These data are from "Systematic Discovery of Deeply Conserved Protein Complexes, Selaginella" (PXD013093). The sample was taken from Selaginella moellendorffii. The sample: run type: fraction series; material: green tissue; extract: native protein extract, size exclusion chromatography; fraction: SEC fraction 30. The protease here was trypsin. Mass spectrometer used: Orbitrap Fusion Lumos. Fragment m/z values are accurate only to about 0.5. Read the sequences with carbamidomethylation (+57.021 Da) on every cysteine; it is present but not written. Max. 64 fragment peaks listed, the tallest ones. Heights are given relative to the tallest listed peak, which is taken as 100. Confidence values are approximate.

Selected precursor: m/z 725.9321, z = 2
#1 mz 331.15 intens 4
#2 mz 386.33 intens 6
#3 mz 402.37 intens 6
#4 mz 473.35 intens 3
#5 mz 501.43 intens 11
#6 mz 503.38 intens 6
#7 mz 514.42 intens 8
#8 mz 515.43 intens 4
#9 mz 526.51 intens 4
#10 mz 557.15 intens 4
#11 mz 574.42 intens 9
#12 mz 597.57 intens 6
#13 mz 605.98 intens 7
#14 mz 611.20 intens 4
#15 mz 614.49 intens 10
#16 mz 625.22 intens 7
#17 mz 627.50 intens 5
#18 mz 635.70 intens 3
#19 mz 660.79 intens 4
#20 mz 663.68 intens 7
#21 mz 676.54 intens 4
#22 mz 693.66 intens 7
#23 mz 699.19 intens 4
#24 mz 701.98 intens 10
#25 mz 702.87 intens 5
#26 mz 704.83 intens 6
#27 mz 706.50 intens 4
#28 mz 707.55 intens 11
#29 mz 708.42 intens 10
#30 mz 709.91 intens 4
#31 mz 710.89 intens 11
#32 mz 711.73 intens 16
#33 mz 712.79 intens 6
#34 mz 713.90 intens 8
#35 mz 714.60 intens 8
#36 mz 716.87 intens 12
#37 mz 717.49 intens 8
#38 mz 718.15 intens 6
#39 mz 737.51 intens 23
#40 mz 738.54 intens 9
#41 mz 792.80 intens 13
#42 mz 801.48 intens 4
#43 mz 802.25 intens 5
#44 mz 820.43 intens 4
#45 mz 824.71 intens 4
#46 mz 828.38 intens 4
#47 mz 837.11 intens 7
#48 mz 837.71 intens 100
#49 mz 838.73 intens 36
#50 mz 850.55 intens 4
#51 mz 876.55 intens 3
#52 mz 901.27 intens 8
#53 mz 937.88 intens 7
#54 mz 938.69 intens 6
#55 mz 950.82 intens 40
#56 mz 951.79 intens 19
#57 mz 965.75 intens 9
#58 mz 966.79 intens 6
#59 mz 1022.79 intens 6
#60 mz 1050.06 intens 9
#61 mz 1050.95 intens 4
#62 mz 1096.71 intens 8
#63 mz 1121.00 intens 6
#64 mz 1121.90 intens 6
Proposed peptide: MAQAVLPIIKPGGR
Assignment confidence: firm, 99%
Formula: C65H115N19O16S
Calculated monoisotopic mass: 1449.8490 Da
Mass error: +0.5 ppm
Intensity explained: 44%
Bonds covered: 6 of 13
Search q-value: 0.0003
Order not fixed by the main ion series: M1-A4, P7-I8, P11-R14
Peak identities: 386.33 y4, 402.37 b4, 473.35 a5, 501.43 b5, 514.42 y5, 597.57 b6-NH3, 614.49 b6, 627.50 y6, 716.87 precursor-H2O(2+), 824.71 b8, 837.71 y8, 838.73 y8 M+1, 950.82 y9, 951.79 y9 M+1